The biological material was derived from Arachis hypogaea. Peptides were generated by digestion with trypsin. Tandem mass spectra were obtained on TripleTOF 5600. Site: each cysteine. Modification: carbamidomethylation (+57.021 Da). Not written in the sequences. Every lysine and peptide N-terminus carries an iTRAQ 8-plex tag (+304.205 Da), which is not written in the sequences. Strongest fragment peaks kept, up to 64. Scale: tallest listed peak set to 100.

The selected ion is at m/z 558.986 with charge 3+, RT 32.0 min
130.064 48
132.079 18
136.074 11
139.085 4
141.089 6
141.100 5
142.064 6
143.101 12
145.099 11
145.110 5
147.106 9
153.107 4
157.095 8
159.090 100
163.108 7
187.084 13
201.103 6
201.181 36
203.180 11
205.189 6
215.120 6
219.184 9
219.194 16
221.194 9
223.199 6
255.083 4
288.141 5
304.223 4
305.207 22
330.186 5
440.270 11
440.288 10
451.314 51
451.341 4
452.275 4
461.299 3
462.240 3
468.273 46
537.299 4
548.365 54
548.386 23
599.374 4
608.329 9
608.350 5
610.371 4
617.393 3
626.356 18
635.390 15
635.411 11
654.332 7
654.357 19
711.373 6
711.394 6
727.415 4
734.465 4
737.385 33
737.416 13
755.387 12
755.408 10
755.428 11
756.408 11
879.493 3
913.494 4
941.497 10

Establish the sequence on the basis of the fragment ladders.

With a charge of 3+, the precursor at m/z 558.986 amounts to 1673.936 Da as a neutral molecule.

Beginning at water plus a proton (19.018), read the y ions from the C-terminus:
y1 451.314: +432.296 = K(+304.21)
y2 548.365: +97.051 = P
y3 635.411: +87.046 = S
y4 734.465: +99.054 = V
From the end of the y ladder to the whole peptide (MH+): 940.48 = residues not identified by this step

b ladder from the N-terminus, baseline proton = 1.007:
b1 468.273: +467.266 = Y with the terminal +304.21
b2 654.357: +186.084 = W
b3 755.408: +101.051 = T
b4 941.497: +186.089 = W

Result: YWTWVSPK, 1673.939 Da (calculated).

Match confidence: 99%
What each peak is: [(451.31, "y1 +K"), (548.37, "y2 +P"), (635.41, "y3 +S"), (734.47, "y4 +V"), (468.27, "b1 +Y"), (654.36, "b2 +W"), (755.41, "b3 +T"), (941.50, "b4 +W"), (617.39, "y3-H2O"), (737.39, "b3-H2O"), (440.29, "a1"), (626.36, "a2"), (727.42, "a3"), (136.07, "immonium Y"), (159.09, "immonium W")]